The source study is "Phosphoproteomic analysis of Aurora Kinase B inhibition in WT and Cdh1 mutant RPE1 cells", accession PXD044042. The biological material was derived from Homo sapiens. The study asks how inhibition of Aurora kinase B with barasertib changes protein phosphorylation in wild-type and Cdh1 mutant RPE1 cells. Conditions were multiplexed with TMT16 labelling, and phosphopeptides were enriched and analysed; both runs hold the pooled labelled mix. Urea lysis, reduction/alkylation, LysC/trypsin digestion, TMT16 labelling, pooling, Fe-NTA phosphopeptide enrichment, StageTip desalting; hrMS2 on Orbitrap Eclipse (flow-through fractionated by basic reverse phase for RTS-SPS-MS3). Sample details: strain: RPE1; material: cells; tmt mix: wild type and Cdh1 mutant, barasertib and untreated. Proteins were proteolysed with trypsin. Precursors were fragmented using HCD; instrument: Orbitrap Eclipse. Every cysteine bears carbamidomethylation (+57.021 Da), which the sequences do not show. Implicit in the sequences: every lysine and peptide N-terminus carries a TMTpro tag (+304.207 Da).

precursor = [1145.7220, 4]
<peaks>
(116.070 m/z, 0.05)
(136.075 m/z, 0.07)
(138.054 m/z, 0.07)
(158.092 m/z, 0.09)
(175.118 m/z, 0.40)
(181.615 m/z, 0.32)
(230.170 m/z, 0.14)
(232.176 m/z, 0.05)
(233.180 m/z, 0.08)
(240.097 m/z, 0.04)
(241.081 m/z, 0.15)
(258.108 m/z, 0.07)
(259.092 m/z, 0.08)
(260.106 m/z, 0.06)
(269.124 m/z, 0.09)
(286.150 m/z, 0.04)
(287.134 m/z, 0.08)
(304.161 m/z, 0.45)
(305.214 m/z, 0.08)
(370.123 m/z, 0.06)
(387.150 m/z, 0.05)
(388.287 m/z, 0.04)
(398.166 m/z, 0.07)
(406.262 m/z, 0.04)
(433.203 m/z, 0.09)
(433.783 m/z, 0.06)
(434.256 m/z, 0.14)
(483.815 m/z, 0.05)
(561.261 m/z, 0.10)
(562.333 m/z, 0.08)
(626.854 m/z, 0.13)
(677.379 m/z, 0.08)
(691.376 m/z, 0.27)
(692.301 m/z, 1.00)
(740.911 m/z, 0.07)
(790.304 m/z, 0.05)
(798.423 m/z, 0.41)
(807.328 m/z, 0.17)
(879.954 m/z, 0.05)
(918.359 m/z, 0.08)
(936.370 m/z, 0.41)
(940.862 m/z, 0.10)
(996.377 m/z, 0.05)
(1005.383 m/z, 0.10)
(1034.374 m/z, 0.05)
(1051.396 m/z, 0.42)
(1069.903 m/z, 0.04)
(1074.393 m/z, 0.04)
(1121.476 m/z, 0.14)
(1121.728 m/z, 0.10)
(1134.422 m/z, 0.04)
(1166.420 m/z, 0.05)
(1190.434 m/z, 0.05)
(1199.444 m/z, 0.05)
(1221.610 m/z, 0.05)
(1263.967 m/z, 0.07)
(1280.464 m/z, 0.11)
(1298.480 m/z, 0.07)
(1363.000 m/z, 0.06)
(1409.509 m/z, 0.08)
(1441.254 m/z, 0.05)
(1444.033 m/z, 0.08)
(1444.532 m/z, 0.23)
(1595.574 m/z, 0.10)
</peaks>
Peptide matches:
#1 EKQEEEVDYES[Phospho]EEEEEREGEENDDEDMQEER: 0.98
Elemental formula: C168[13C]14H278N43[15N]4O86PS
Precursor error: -1.0 ppm
Explained intensity: 78%
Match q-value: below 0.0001
Source protein: DNA-directed RNA polymerase I subunit RPA1 (POLR1A, O95602)
Organism: Homo sapiens
Measured neutral mass: 4578.859 Da
Annotation: 136.075 immonium Y | 158.092 y1-NH3 | 175.118 y1 | 240.097 int(QE-H2O) | 241.081 int(EE-H2O) | 258.108 int(QE) | 259.092 int(EE) | 260.106 int(MQ) | 286.150 y2-H2O | 287.134 y2-NH3 | 304.161 y2 | 305.214 whole tag | 387.150 int(QEE) | 406.262 a1 | 433.203 y3 | 433.783 b2^2+ | 434.256 b1 | 561.261 y4 | 562.333 b4^2+ | 626.854 b5^2+ | 691.376 b6^2+ | 692.301 y5 | 740.911 b7^2+ | 790.304 y6-NH3 | 798.423 b8^2+ | 807.328 y6 | 879.954 b9^2+ | 918.359 y7-H2O | 936.370 y7 | 940.862 y15^2+ | 996.377 y16-H2O^2+ | 1005.383 y16^2+ | 1034.374 y8-NH3 | 1051.396 y8 | 1069.903 y17^2+ | 1134.422 y18^2+ | 1166.420 y9 | 1190.434 y19-NH3^2+ | 1280.464 y10 | 1409.509 y11 | 1444.033 y23-H3PO4^2+ | 1444.532 y23-H3PO4^2+ 13C | 1595.574 y13